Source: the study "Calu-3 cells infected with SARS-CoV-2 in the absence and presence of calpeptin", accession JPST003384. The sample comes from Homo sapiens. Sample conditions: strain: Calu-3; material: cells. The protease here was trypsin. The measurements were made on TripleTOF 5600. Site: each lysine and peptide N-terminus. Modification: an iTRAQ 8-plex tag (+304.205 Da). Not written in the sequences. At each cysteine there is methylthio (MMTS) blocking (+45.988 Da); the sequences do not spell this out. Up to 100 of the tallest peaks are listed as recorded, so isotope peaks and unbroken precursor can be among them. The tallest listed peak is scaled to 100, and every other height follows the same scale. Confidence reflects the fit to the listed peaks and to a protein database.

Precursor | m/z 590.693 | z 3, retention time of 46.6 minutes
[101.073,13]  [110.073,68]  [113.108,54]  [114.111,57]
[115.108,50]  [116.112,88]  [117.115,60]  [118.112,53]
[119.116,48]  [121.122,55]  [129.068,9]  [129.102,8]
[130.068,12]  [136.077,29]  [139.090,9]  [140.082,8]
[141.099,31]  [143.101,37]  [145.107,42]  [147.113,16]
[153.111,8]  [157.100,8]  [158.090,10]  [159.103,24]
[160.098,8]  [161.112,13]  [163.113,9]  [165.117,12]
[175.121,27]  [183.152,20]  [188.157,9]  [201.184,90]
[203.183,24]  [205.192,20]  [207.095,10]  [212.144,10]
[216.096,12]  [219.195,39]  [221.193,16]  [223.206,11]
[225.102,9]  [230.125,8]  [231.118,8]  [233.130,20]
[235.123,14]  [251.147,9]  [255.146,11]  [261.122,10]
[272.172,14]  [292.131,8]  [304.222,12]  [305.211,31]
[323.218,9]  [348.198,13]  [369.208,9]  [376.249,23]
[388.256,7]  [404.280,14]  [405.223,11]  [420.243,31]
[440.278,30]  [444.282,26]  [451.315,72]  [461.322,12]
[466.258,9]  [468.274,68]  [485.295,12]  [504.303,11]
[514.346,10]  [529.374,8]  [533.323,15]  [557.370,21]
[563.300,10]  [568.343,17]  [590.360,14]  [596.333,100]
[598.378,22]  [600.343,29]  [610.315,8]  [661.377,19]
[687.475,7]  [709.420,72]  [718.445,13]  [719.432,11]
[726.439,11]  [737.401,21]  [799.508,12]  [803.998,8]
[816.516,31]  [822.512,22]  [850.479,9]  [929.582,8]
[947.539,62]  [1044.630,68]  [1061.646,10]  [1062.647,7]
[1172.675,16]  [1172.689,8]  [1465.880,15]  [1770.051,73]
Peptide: RILELDQFK (prob. 99%)
Chemical formula: C67[13C]14H136N20[15N]2O21
Calculated monoisotopic mass: 1769.0661 Da
Intensity explained: 37%
Bond coverage: 5 of 8
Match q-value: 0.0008
Source protein: X-ray repair cross-complementing protein 6 (XRCC6, P12956)
Residues: 115-123
Organism: Homo sapiens
Measured neutral mass: 1769.057 Da
Ion assignments:
reporter	113.108
reporter	114.111
reporter	115.108
reporter	116.112
reporter	117.115
reporter	118.112
reporter	119.116
reporter	121.122
cleaved tag	305.211
y1	451.315
b2-NH3	557.370
y2	598.378
b3	687.475
y3-NH3	709.420
y3	726.439
b4-NH3	799.508
b4	816.516
b6	1044.630
b7	1172.689
precursor	1770.051